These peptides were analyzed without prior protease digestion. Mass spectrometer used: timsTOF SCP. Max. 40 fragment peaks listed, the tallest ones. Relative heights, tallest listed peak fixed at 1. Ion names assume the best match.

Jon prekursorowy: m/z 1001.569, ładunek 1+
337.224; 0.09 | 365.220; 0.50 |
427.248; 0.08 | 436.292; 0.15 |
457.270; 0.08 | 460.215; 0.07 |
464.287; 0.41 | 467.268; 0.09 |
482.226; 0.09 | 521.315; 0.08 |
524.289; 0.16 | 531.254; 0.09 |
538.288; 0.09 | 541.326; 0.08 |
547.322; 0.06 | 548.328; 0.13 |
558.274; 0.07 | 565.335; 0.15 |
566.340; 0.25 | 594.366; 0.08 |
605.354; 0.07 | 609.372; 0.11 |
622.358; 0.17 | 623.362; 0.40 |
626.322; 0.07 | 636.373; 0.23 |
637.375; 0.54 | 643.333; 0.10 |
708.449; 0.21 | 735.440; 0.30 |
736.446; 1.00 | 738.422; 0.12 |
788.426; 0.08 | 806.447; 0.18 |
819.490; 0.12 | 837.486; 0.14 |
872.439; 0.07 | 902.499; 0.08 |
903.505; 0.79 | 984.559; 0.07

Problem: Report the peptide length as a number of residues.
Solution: Number of residues: 10.

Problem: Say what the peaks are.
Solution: 538.29 -> y5+, 902.50 -> y9+, 365.22 -> b4+, 464.29 -> b5+, 565.34 -> b6+, 622.36 -> b7+, 735.44 -> b8+, 547.32 -> b6-H2O+, 337.22 -> a4+, 436.29 -> a5+, 594.37 -> a7+

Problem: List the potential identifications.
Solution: {"VPPAVTGITF": 0.99}

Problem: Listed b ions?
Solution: b4, b5, b6, b7 and b8.

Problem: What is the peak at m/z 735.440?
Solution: m/z 735.440: b8+, the first 8 residues (VPPAVTGI), charge 1+.